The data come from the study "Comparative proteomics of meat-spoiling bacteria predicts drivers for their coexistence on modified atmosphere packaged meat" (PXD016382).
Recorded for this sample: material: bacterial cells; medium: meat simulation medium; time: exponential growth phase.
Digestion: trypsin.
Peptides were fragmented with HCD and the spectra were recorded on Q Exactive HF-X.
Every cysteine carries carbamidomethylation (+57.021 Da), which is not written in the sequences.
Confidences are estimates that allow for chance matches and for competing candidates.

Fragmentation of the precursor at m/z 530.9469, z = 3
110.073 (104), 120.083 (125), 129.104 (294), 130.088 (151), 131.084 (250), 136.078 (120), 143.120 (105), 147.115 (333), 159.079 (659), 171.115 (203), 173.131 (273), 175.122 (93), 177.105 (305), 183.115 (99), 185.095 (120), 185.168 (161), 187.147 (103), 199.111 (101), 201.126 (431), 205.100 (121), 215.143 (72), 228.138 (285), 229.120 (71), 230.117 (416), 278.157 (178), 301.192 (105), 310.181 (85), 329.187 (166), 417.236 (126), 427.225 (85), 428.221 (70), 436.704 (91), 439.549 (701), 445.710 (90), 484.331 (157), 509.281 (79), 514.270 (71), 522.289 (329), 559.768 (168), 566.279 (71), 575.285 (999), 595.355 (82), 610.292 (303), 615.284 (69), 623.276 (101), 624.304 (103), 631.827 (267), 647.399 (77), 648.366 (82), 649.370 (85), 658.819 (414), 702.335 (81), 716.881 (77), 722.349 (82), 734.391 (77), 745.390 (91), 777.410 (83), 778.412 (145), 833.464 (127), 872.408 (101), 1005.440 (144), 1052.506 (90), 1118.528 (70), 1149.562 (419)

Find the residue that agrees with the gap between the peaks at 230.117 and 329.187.
Peak-to-peak difference 99.070; matches valine (V), residue mass 99.068.

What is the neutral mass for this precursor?
1589.819 Da, i.e. (m/z − 1.00728) × 3.

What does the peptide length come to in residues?
It has 15 residues.

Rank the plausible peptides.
{"TGAVIPSDKVTDEMK": "firm, 99%"}

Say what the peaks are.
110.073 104 unassigned
120.083 125 unassigned
129.104 294 y1-H2O
130.088 151 y1-NH3
131.084 250 a2
136.078 120 unassigned
143.120 105 unassigned
147.115 333 y1
159.079 659 b2
171.115 203 unassigned
173.131 273 unassigned
175.122 93 unassigned
177.105 305 unassigned
183.115 99 unassigned
185.095 120 unassigned
185.168 161 unassigned
187.147 103 unassigned
199.111 101 unassigned
201.126 431 unassigned
205.100 121 unassigned
215.143 72 unassigned
228.138 285 internal GAV
229.120 71 unassigned
230.117 416 b3
278.157 178 y2
301.192 105 a4
310.181 85 unassigned
329.187 166 b4
417.236 126 unassigned
427.225 85 unassigned
428.221 70 internal PSDK
436.704 91 unassigned
439.549 701 unassigned
445.710 90 unassigned
484.331 157 unassigned
509.281 79 unassigned
514.270 71 unassigned
522.289 329 unassigned
559.768 168 unassigned
566.279 71 y10-H2O²⁺
575.285 999 y10²⁺
595.355 82 unassigned
610.292 303 unassigned
615.284 69 unassigned
623.276 101 y5
624.304 103 unassigned
631.827 267 y11²⁺
647.399 77 unassigned
648.366 82 unassigned
649.370 85 unassigned
658.819 414 unassigned
702.335 81 unassigned
716.881 77 y13²⁺
722.349 82 y6
734.391 77 unassigned
745.390 91 y14²⁺
777.410 83 unassigned
778.412 145 unassigned
833.464 127 unassigned
872.408 101 unassigned
1005.440 144 unassigned
1052.506 90 y9
1118.528 70 unassigned
1149.562 419 y10

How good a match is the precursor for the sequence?
The error is +13.7 ppm relative to the theoretical m/z of 530.9396.